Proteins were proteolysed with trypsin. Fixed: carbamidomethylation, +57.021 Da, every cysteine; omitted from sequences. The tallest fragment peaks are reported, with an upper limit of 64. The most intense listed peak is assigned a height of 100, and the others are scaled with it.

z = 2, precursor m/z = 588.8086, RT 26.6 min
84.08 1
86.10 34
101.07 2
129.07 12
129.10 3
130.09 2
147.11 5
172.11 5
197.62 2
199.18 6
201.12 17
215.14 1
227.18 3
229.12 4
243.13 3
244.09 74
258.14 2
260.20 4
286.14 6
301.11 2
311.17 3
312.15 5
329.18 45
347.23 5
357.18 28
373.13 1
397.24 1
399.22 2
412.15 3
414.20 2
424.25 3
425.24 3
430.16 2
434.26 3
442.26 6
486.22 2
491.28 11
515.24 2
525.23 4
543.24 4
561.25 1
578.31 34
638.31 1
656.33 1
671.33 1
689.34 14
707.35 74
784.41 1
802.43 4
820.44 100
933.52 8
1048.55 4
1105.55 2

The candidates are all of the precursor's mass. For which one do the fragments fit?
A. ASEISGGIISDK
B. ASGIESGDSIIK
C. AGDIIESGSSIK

C, namely AGDIIESGSSIK.

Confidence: secure
Peak assignments: 147.11 (y(1)), 260.20 (y(2)), 347.23 (y(3)), 434.26 (y(4)), 491.28 (y(5)), 578.31 (y(6)), 707.35 (y(7)), 820.44 (y(8)), 933.52 (y(9)), 1048.55 (y(10)), 129.07 (b(2)), 244.09 (b(3)), 357.18 (b(4)), 129.10 (y(1)-18), 130.09 (y(1)-17), 689.34 (y(7)-18), 802.43 (y(8)-18), 101.07 (a(2)), 329.18 (a(4)), 199.18 (int. II-28), 201.12 (int. SI), 215.14 (int. IE-28), 227.18 (int. II), 229.12 (int. DI), 243.13 (int. IE), 286.14 (int. GDI), 399.22 (int. GDII), 84.08 (Imm-K-17), 86.10 (Imm-L/I)